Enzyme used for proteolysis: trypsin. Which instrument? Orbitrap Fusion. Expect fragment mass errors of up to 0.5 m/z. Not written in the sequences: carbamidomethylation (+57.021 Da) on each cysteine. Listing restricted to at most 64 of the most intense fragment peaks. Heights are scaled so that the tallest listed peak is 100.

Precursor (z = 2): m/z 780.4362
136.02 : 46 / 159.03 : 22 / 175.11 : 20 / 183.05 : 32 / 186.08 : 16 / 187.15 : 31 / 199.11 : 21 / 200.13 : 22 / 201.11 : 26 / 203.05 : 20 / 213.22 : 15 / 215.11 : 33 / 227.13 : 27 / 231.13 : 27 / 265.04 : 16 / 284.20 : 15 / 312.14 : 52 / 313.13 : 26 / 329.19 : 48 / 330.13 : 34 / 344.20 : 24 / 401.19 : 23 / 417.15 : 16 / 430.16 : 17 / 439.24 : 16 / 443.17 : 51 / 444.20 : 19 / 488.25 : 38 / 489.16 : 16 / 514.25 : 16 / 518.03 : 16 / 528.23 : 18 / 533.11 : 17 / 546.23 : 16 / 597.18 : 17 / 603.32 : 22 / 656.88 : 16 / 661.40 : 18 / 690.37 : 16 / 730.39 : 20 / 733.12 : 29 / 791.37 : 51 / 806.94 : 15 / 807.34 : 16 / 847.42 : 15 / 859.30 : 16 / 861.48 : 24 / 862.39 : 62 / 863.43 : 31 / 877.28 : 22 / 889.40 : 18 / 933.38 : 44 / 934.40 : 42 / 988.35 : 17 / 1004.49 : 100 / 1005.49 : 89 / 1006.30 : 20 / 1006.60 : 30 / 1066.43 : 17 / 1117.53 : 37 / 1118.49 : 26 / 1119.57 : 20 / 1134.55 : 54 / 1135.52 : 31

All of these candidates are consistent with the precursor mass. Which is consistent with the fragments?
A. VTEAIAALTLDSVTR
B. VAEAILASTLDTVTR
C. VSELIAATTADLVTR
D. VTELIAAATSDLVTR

Answer: D

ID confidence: 99%
Peak labels:
m/z 175.11: y1
m/z 183.05: b2-H2O
m/z 201.11: b2
m/z 312.14: b3-H2O
m/z 443.17: b4
m/z 444.20: b4 13C
m/z 488.25: y4
m/z 489.16: y4 13C
m/z 528.23: a5
m/z 603.32: y5
m/z 690.37: y6
m/z 791.37: y7
m/z 862.39: y8
m/z 863.43: y8 13C
m/z 933.38: y9
m/z 1004.49: y10
m/z 1117.53: y11
m/z 1118.49: y11 13C